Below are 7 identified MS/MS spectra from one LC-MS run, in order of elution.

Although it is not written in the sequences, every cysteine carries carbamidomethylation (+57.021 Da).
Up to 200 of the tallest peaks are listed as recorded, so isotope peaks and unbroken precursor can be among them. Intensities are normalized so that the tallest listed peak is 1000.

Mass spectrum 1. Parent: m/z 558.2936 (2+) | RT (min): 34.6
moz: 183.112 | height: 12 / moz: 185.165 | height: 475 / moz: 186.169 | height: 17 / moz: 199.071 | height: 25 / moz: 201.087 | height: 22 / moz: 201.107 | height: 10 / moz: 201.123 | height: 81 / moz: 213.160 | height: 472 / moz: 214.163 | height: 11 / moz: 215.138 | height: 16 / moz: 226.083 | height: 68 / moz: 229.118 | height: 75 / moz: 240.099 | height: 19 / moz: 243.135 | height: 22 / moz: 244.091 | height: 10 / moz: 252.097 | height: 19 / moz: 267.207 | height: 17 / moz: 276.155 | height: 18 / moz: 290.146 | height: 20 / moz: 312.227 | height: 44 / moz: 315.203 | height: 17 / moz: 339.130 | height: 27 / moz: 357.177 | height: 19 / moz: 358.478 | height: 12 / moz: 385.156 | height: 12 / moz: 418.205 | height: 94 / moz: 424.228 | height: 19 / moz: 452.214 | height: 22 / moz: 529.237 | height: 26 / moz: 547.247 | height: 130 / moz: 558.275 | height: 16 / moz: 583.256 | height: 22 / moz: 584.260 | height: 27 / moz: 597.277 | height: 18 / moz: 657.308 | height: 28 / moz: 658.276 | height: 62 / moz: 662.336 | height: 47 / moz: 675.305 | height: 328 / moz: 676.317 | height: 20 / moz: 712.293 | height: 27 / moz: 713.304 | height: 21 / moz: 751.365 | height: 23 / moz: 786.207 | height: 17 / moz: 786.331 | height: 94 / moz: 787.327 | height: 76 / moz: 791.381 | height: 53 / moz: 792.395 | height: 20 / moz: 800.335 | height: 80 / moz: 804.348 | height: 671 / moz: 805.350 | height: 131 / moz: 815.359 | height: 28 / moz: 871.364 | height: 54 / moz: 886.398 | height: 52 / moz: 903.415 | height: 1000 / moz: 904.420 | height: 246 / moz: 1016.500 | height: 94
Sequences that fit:
1. VLVEQQ[Deamidated]QDR (confidence 0.95)
Cleavages seen: 7 of 8
Protein: Protein DDI1 homolog 2 (DDI2, Q5TDH0)
Observed mass: 1114.573 Da
Identified fragments: 185.165 -> a2, 186.169 -> a2 13C, 201.123 -> int VE-CO, 213.160 -> b2, 214.163 -> b2 13C, 229.118 -> int VE, 244.091 -> int QD, 290.146 -> y2, 312.227 -> b3, 357.177 -> int VEQ, 418.205 -> y3, 452.214 -> y7++, 529.237 -> y4-H2O, 547.247 -> y4, 658.276 -> y5-NH3, 675.305 -> y5, 786.331 -> y6-H2O, 804.348 -> y6, 805.350 -> y6 13C, 886.398 -> y7-NH3, 903.415 -> y7, 904.420 -> y7 13C, 1016.500 -> y8

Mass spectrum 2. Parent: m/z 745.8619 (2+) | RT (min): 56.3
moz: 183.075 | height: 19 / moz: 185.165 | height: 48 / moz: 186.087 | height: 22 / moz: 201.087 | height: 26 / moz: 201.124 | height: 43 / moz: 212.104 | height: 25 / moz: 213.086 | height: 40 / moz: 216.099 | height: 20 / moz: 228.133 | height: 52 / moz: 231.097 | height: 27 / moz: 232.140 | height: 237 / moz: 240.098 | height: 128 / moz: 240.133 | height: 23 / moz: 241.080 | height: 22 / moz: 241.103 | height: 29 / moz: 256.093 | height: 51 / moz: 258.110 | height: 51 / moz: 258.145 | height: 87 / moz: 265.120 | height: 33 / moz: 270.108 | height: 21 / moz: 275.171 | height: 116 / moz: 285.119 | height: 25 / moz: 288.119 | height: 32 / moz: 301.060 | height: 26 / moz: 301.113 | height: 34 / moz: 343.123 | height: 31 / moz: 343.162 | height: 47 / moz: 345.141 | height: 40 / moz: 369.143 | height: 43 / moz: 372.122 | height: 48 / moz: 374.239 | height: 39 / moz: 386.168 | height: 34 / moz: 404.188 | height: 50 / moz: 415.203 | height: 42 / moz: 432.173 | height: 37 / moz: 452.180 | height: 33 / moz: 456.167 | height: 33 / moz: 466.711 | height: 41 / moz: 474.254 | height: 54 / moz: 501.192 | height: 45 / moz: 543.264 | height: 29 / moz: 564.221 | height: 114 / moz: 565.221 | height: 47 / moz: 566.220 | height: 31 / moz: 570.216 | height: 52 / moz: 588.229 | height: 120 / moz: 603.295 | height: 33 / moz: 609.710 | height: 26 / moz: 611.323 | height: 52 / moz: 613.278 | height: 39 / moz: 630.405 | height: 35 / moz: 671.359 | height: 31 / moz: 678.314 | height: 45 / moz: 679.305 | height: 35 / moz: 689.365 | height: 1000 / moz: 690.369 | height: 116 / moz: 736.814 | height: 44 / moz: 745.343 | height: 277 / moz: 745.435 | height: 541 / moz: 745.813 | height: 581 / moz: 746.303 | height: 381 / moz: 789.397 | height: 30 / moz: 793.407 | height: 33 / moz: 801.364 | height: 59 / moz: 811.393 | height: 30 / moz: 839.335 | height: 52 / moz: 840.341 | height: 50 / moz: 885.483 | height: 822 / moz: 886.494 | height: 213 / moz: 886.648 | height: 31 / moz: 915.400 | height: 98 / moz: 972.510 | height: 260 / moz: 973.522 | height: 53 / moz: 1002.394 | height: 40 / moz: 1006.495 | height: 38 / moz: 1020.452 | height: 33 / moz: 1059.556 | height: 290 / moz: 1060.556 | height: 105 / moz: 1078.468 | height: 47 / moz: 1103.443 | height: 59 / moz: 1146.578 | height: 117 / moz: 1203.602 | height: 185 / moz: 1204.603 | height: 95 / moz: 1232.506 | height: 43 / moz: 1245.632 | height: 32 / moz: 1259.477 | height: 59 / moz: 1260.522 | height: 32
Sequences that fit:
1. SAQ[Deamidated]GSSSPVPSMVQK (confidence 0.99)
Cleavages seen: 8 of 14
Protein: Nuclear pore complex protein Nup214 (NUP214, P35658)
Observed mass: 1489.709 Da
Identified fragments: 201.087 -> int AQ[Deamidated], 228.133 -> int VQ, 258.110 -> int AQ[Deamidated]G, 258.145 -> y2-NH3, 270.108 -> b3-H2O, 275.171 -> y2, 288.119 -> b3, 345.141 -> b4, 374.239 -> y3, 415.203 -> int VPSM, 432.173 -> b5, 501.192 -> b6-H2O, 588.229 -> b7-H2O, 611.323 -> int PVPSMV, 671.359 -> y6-H2O, 689.365 -> y6, 690.369 -> y6 13C, 885.483 -> y8, 886.494 -> y8 13C, 972.510 -> y9, 973.522 -> y9 13C, 1059.556 -> y10, 1060.556 -> y10 13C, 1146.578 -> y11, 1203.602 -> y12, 1204.603 -> y12 13C

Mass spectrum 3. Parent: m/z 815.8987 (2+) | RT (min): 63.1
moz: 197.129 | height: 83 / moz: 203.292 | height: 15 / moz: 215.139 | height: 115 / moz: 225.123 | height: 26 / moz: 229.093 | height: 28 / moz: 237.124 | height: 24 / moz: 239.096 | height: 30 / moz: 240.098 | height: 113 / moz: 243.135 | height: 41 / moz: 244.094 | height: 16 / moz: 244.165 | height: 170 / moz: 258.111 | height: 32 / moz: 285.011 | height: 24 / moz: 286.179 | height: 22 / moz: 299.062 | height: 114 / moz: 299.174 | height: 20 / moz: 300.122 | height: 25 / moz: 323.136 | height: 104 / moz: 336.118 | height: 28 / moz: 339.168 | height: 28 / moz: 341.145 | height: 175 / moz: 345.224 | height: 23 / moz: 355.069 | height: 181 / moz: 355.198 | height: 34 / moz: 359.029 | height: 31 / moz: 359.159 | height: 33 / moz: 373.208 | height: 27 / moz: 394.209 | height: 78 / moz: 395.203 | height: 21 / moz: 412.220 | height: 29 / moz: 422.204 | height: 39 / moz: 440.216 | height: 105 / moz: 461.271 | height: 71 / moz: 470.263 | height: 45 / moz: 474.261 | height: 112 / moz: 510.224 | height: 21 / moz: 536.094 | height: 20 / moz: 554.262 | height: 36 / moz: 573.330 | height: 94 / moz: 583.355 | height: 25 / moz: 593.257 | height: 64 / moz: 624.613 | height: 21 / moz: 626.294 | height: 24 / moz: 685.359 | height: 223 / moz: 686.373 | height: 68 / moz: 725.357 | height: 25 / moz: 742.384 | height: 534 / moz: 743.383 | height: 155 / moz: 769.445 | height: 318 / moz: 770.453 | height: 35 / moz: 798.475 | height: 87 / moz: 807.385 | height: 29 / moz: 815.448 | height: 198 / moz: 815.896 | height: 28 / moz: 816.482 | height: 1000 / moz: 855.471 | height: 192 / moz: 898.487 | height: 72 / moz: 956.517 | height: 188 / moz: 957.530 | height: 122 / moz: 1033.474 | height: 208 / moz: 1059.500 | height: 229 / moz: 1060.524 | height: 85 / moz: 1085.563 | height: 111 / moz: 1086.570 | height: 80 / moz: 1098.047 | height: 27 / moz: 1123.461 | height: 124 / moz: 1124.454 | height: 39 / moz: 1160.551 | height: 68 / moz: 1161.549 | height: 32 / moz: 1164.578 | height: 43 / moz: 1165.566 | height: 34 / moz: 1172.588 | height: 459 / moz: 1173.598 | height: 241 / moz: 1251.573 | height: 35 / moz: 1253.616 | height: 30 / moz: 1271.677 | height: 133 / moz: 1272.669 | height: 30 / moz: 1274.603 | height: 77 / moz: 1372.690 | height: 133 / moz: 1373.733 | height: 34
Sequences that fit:
1. EQTVSETLGPGGEAVR isolated at M+1 (confidence 0.90)
Cleavages seen: 10 of 15
Protein: Protein FAM83H (FAM83H, Q6ZRV2)
Observed mass: 1629.783 Da (M+1 peak)
Identified fragments: 197.129 -> int TL-H2O, 215.139 -> int TL, 240.098 -> b2-H2O, 244.094 -> int GGE, 258.111 -> b2, 341.145 -> b3-H2O, 345.224 -> y3, 359.159 -> b3, 440.216 -> b4-H2O, 474.261 -> y4, 685.359 -> y7, 725.357 -> y8-NH3, 742.384 -> y8, 743.383 -> y8 13C, 855.471 -> y9, 956.517 -> y10, 1085.563 -> y11, 1086.570 -> y11 13C, 1172.588 -> y12, 1173.598 -> y12 13C, 1271.677 -> y13, 1372.690 -> y14

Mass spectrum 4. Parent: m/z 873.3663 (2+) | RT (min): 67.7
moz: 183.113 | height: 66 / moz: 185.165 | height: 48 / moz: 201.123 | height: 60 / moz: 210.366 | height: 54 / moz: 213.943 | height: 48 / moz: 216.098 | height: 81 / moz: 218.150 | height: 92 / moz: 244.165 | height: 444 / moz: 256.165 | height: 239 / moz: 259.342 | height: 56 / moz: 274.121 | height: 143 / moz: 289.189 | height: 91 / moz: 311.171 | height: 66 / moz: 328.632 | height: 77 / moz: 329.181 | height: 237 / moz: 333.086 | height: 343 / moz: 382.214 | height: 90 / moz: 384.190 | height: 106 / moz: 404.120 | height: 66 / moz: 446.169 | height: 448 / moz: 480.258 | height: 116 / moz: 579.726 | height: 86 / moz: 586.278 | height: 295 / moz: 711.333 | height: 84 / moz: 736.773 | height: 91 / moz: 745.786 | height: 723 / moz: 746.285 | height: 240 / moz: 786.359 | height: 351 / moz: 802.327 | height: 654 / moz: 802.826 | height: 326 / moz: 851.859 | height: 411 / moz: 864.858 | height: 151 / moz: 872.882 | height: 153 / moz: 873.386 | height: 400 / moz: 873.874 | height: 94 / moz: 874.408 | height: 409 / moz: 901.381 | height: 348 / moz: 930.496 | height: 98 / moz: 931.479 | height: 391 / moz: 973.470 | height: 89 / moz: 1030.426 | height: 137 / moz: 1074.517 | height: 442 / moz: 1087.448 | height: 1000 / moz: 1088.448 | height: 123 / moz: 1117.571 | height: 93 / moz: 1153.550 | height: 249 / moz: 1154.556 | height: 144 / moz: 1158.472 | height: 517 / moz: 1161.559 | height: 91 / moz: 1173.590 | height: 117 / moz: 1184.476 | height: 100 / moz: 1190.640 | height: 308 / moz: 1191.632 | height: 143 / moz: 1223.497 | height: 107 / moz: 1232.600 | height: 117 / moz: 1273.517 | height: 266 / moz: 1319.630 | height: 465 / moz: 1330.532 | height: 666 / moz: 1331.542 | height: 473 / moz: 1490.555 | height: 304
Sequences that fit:
1. [Carbamyl]-VLCGDAGEDAECHAAK (confidence 0.99)
Cleavages seen: 11 of 15
Protein: Importin-8 (IPO8, O15397)
Observed mass: 1744.718 Da
Identified fragments: 201.123 -> y2-NH3, 218.150 -> y2, 256.165 -> b2, 274.121 -> int LC, 289.189 -> y3, 333.086 -> int CGD, 404.120 -> int CGDA, 446.169 -> int LCGD, 586.278 -> y5, 736.773 -> y14-H2O++, 745.786 -> y14++, 746.285 -> y14++ 13C, 786.359 -> y7, 802.327 -> y15++, 802.826 -> y15++ 13C, 864.858 -> prec-NH3++, 901.381 -> y8, 1030.426 -> y9, 1087.448 -> y10, 1088.448 -> y10 13C, 1273.517 -> y12, 1330.532 -> y13, 1331.542 -> y13 13C, 1490.555 -> y14

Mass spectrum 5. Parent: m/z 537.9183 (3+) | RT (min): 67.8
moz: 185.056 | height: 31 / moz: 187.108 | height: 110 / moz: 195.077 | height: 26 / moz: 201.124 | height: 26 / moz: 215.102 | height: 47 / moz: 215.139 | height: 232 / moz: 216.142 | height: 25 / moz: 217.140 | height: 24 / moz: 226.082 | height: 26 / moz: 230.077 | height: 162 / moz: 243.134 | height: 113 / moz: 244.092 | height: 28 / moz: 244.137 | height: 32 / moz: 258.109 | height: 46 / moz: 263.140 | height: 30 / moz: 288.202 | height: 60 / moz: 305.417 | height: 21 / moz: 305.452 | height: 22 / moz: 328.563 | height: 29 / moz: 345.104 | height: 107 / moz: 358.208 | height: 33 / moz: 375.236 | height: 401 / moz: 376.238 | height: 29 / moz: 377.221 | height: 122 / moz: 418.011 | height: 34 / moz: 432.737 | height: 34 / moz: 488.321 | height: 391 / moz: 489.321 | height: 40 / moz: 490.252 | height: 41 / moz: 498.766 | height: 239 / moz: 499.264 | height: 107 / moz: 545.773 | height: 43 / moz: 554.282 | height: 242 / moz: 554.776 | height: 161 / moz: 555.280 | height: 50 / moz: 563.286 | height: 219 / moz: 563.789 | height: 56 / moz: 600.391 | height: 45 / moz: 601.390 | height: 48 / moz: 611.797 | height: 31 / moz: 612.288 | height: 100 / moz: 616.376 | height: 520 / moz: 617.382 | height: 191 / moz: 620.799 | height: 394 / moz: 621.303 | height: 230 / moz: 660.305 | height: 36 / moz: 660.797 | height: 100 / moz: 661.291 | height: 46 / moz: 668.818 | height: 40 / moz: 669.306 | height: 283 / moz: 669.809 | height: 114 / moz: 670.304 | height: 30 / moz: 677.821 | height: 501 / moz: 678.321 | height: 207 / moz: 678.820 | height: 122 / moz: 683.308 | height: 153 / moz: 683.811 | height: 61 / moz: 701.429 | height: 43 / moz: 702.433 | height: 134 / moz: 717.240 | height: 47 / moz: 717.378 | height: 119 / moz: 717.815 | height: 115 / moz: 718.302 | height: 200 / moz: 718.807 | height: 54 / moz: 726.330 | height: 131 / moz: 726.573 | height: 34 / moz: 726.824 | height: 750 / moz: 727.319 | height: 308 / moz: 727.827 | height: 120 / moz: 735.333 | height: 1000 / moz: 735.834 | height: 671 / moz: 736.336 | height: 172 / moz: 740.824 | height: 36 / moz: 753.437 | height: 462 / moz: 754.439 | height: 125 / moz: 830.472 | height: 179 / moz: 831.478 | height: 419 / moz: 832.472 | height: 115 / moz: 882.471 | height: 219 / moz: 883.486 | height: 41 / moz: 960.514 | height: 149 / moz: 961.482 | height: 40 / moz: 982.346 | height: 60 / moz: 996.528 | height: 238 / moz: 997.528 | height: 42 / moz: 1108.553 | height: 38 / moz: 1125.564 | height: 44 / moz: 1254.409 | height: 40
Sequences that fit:
1. [Carbamyl]-VDNDENEHQLSLR (confidence 0.99)
Cleavages seen: 11 of 12
Protein: Nucleophosmin (NPM1, P06748)
Observed mass: 1610.733 Da
Identified fragments: 201.124 -> int LS, 226.082 -> int EN-H2O, 230.077 -> int DN, 244.092 -> int EN, 258.109 -> b2, 288.202 -> y2, 345.104 -> int DND, 358.208 -> y3-NH3, 375.236 -> y3, 376.238 -> y3 13C, 377.221 -> y6++, 432.737 -> y7-H2O++, 488.321 -> y4, 489.321 -> y4 13C, 490.252 -> y8-NH3++, 498.766 -> y8++, 499.264 -> y8++ 13C, 554.282 -> y9-H2O++, 554.776 -> y9-NH3++, 555.280 -> y9-NH3++ 13C, 563.286 -> y9++, 563.789 -> y9++ 13C, 611.797 -> y10-H2O++, 612.288 -> y10-NH3++, 616.376 -> y5, 617.382 -> y5 13C, 620.799 -> y10++, 621.303 -> y10++ 13C, 668.818 -> y11-H2O++, 669.306 -> y11-NH3++, 669.809 -> y11-NH3++ 13C, 677.821 -> y11++, 678.321 -> y11++ 13C, 678.820 -> y11++ 13C2, 726.330 -> y12-H2O++, 726.824 -> y12-NH3++, 735.333 -> y12++, 735.834 -> y12++ 13C, 736.336 -> y12++ 13C2, 753.437 -> y6, 754.439 -> y6 13C, 882.471 -> y7, 996.528 -> y8, 997.528 -> y8 13C, 1125.564 -> y9

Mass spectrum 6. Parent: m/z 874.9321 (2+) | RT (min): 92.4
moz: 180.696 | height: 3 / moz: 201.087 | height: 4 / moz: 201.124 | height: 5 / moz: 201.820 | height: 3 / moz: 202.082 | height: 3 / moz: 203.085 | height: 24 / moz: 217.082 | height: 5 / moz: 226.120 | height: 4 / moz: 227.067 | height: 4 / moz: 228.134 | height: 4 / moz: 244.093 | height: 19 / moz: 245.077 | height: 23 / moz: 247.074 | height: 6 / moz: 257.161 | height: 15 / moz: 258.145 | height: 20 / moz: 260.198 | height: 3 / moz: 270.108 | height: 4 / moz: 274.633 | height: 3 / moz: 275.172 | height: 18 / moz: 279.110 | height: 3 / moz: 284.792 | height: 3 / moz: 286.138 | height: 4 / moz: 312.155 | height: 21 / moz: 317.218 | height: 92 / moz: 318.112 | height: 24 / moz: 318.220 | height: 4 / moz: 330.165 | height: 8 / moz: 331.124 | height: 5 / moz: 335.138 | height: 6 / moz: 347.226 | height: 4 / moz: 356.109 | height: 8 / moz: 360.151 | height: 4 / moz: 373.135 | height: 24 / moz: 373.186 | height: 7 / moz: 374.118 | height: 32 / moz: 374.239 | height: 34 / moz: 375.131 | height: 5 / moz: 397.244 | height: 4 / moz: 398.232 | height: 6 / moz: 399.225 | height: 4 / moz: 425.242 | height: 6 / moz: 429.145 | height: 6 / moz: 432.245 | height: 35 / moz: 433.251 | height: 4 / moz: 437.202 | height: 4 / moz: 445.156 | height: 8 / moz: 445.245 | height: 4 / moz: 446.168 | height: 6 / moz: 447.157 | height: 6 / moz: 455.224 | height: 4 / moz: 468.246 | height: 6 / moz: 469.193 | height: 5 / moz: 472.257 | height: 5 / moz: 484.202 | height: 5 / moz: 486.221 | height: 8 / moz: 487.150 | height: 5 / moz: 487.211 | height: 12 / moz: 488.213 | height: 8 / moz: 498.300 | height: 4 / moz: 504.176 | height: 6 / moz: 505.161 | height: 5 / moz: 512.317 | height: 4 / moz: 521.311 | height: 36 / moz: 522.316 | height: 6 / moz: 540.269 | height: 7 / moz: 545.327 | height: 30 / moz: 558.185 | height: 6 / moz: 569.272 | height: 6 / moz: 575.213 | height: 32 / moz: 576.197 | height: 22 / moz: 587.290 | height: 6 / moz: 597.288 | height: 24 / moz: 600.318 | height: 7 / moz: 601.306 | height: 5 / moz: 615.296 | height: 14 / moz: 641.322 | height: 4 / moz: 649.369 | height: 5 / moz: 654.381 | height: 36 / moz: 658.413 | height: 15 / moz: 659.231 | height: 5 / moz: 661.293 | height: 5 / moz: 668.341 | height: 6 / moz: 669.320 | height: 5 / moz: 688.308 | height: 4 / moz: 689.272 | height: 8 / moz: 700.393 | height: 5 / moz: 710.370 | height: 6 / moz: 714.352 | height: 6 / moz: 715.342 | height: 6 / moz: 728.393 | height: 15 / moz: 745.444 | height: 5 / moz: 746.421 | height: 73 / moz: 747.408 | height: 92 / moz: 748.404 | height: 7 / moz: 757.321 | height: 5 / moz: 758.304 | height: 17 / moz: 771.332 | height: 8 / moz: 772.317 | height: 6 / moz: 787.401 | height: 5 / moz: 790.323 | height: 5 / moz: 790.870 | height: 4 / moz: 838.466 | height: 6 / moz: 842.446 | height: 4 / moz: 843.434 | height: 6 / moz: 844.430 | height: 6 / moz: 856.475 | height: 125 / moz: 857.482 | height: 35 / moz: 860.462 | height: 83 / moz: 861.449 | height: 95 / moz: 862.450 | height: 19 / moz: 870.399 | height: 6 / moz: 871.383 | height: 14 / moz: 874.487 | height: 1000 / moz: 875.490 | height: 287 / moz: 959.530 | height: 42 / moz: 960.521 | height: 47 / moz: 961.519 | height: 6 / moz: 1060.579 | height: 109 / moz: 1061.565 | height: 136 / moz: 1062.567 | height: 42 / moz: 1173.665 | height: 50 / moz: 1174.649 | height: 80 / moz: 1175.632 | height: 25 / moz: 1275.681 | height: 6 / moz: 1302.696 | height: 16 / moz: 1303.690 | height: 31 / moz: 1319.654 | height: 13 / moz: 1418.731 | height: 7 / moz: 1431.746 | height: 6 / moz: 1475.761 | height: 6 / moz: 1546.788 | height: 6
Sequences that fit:
1. AMDQ[Deamidated]EITVNPQFVQK (confidence 0.90)
2. AMDQEITVN[Deamidated]PQFVQK (confidence 0.05)
Cleavages seen: 12 of 14
Protein: COP9 signalosome complex subunit 3 (COPS3, Q9UNS2)
Observed mass: 1747.850 Da
Identified fragments under the best match: 203.085 -> b2, 257.161 -> y2-H2O, 258.145 -> y2-NH3, 275.172 -> y2, 318.112 -> b3, 356.109 -> int DQ[Deamidated]E-H2O, 373.186 -> int PQF, 374.118 -> int DQ[Deamidated]E, 374.239 -> y3, 429.145 -> b4-H2O, 447.157 -> b4, 472.257 -> int PQFV, 505.161 -> int MDQ[Deamidated]E, 521.311 -> y4, 522.316 -> y4 13C, 558.185 -> b5-H2O, 576.197 -> b5, 600.318 -> int PQFVQ, 649.369 -> y5, 689.272 -> b6, 746.421 -> y6, 772.317 -> b7-H2O, 790.323 -> b7, 843.434 -> y7-NH3, 844.430 -> y7-NH3 13C, 860.462 -> y7, 871.383 -> b8-H2O, 959.530 -> y8, 1060.579 -> y9, 1173.665 -> y10, 1302.696 -> y11, 1431.746 -> y12, 1546.788 -> y13

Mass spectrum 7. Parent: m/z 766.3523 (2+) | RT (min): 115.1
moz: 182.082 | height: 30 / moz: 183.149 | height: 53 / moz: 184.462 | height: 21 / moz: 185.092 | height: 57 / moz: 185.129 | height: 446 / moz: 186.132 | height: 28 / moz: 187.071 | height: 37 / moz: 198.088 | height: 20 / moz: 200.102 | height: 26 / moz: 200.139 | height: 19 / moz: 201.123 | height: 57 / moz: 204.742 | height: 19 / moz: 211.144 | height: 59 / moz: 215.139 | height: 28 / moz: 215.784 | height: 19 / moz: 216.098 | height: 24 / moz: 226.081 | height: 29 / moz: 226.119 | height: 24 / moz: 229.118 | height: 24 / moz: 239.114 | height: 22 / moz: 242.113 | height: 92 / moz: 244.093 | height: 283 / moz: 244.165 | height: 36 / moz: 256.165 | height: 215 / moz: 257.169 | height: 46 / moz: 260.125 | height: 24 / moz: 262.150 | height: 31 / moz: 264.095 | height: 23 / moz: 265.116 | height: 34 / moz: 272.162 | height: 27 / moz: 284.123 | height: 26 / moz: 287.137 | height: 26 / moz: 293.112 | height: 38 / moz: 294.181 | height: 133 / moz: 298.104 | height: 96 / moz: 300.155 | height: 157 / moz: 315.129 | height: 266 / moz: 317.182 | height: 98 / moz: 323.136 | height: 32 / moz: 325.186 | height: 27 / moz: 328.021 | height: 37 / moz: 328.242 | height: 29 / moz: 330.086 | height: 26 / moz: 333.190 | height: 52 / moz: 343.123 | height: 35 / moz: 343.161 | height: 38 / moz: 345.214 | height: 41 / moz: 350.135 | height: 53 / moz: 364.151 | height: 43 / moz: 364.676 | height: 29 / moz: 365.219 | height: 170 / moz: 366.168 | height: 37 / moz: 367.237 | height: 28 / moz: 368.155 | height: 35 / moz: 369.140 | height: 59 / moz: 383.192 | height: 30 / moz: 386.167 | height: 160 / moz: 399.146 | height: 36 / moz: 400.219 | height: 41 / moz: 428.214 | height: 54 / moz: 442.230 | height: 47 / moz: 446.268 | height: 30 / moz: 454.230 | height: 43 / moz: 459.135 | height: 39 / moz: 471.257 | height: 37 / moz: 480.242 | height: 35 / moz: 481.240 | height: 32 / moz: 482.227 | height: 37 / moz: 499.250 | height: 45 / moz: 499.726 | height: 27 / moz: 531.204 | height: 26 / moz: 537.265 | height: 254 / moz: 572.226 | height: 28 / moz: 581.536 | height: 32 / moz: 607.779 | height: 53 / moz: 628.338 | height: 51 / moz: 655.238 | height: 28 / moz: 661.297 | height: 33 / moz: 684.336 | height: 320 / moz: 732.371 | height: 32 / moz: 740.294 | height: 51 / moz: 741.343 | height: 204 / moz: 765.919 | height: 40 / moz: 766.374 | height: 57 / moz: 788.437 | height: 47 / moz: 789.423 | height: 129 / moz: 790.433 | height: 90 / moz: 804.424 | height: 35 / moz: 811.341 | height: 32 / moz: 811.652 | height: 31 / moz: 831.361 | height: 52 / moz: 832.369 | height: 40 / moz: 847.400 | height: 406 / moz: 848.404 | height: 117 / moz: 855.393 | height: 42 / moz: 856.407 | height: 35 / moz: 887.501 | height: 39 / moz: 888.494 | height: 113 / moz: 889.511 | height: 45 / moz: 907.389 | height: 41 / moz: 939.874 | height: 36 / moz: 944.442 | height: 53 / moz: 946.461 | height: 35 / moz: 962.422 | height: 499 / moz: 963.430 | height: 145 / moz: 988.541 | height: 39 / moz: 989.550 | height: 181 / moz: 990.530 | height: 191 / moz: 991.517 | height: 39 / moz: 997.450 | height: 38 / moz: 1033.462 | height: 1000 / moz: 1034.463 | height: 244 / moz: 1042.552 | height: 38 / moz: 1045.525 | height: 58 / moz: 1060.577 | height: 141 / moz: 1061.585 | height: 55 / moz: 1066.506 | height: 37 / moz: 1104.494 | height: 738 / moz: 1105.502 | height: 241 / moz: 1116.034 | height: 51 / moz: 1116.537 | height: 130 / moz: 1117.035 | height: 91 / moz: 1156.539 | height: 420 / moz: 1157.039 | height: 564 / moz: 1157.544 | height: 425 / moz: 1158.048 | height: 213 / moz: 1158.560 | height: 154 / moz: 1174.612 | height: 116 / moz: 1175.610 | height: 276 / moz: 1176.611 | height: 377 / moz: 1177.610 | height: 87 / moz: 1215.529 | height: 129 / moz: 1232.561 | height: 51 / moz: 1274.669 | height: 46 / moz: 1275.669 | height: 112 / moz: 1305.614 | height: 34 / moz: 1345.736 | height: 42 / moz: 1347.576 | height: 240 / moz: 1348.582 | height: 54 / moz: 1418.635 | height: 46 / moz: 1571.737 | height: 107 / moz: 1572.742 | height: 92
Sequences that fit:
1. LAN[Deamidated]QAADYFGDAFK (confidence 0.99)
Cleavages seen: 12 of 13
Protein: Programmed cell death 6-interacting protein (PDCD6IP, Q8WUM4)
Observed mass: 1530.690 Da
Identified fragments: 185.129 -> b2, 186.132 -> b2 13C, 187.071 -> int AN[Deamidated], 200.102 -> int QA, 216.098 -> int N[Deamidated]Q-CO, 244.093 -> int N[Deamidated]Q, 272.162 -> a3, 294.181 -> y2, 300.155 -> b3, 315.129 -> int AN[Deamidated]Q, 350.135 -> int ADY, 365.219 -> y3, 386.167 -> int AN[Deamidated]QA, 400.219 -> a4, 428.214 -> b4, 471.257 -> a5, 480.242 -> y4, 481.240 -> b5-H2O, 482.227 -> b5-NH3, 499.250 -> b5, 537.265 -> y5, 607.779 -> y11-H2O++, 684.336 -> y6, 831.361 -> b8-NH3, 832.369 -> b8-NH3 13C, 847.400 -> y7, 848.404 -> y7 13C, 962.422 -> y8, 963.430 -> y8 13C, 1033.462 -> y9, 1034.463 -> y9 13C, 1104.494 -> y10, 1105.502 -> y10 13C, 1215.529 -> y11-NH3, 1232.561 -> y11, 1347.576 -> y12, 1348.582 -> y12 13C, 1418.635 -> y13

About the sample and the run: In terms of species, the sample is from Homo sapiens. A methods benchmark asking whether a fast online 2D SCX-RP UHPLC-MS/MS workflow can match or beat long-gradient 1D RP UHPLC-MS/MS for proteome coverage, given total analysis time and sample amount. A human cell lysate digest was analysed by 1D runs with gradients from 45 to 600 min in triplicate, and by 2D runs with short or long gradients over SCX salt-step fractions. Sample conditions: run type: fraction series; material: cell lysate tryptic digest; method: 2D SCX-RP UHPLC-MS/MS, long gradients; fraction: SCX 10 mM salt step. Proteins were cut into peptides with trypsin. Precursors were fragmented using HCD.